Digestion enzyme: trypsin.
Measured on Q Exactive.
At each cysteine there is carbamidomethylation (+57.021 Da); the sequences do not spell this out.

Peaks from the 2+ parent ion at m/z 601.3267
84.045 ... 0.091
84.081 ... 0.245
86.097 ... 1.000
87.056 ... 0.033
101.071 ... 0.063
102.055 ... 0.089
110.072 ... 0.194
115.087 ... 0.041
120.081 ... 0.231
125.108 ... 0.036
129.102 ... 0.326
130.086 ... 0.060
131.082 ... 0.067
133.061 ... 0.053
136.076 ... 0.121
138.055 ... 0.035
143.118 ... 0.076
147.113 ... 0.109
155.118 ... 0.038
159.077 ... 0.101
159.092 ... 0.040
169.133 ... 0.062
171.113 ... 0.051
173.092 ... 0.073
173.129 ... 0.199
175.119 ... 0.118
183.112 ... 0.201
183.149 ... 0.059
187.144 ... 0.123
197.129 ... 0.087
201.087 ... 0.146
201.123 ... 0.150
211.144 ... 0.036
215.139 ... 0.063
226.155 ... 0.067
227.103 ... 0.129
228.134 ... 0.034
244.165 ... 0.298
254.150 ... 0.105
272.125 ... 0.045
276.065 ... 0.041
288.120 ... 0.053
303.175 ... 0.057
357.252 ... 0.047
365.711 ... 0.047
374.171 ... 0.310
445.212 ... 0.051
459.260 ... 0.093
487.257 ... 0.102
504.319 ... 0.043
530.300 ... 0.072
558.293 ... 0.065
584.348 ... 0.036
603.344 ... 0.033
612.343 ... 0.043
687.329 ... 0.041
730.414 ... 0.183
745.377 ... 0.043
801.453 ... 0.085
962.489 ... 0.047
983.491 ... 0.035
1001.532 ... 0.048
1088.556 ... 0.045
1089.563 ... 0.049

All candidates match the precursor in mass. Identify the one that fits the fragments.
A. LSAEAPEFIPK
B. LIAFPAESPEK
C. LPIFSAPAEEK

The answer is A, LSAEAPEFIPK.

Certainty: near certain, 99%
Peaks accounted for:
  84.045 imm(E-H2O)
  84.081 imm(K-NH3)
  86.097 imm(L/I)
  102.055 imm(E)
  120.081 imm(F)
  129.102 y(1)-H2O
  130.086 y(1)-NH3
  131.082 internal SA-CO
  147.113 y(1)
  159.077 internal SA
  173.092 internal AE-CO
  173.129 a(2)
  183.112 b(2)-H2O
  183.149 internal IP-CO
  201.087 internal AE
  201.123 b(2)
  211.144 internal IP
  226.155 y(2)-H2O
  227.103 internal PE
  244.165 y(2)
  254.150 b(3)-H2O
  272.125 internal AEA
  288.120 internal SAE
  357.252 y(3)
  365.711 y(6)^2+
  374.171 internal PEF
  445.212 internal APEF
  487.257 internal PEFI
  504.319 y(4)
  730.414 y(6)
  801.453 y(7)
  1001.532 y(9)
  1088.556 y(10)
  1089.563 y(10) 13C